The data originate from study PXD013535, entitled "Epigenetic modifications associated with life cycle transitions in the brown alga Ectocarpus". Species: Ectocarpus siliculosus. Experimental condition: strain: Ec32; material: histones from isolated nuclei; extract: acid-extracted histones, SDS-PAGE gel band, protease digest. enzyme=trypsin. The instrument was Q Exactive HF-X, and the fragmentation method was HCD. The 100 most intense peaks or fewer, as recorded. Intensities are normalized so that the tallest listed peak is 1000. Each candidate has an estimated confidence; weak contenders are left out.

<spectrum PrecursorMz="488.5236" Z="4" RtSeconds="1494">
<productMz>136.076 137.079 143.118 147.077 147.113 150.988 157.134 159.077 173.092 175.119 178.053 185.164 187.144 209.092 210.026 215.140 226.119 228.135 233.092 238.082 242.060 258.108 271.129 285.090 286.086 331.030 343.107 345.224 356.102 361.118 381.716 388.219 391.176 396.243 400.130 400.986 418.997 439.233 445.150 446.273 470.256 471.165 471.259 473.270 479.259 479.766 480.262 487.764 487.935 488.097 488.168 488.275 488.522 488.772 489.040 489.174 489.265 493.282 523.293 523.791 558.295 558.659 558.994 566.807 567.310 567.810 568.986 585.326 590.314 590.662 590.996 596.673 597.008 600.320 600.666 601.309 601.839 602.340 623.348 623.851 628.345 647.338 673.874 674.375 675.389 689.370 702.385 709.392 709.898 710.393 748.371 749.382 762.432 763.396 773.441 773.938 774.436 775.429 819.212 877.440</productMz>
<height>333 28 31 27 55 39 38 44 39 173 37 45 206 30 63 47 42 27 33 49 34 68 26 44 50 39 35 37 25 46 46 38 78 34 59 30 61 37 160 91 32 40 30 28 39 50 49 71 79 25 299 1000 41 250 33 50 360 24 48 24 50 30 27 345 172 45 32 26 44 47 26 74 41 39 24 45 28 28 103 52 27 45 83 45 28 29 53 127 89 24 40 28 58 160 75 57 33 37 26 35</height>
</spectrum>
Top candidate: YNKKATLSSREVQTAVR
Match probability: 99%
Next best: none
PTMs: none | Molecular formula: C83H143N27O27 | Theoretical neutral mass: 1950.0647 Da | Explained intensity: 31% | Bonds covered: 12 of 16 | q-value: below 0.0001 | Protein match: Histone H2B (Esi_0037_0094, D7FWI8) | Residues: 75-91 | Neutral mass: 1950.065 Da | Stretches of unproven order: S9-V12, A15-V16
Identified fragments: 175.12 -> y1; 345.22 -> y3; 446.27 -> y4; 523.29 -> y9^2; 566.81 -> y10^2; 623.35 -> y11^2; 673.87 -> y12^2; 709.39 -> y13^2; 473.27 -> y13^3; 773.44 -> y14^2; 558.66 -> y15^3; 596.67 -> y16^3; 689.37 -> b12^2; 558.30 -> y10-17^2; 488.52 -> prec^4; 136.08 -> Imm-Y; 137.08 -> Imm-Y+i; 523.79 -> y9^2+i; 558.99 -> y15^3+i; 567.31 -> y10^2+i; 567.81 -> y10^2+2i; 597.01 -> y16^3+i; 623.85 -> y11^2+i; 674.38 -> y12^2+i; 709.90 -> y13^2+i; 773.94 -> y14^2+i; 774.44 -> y14^2+2i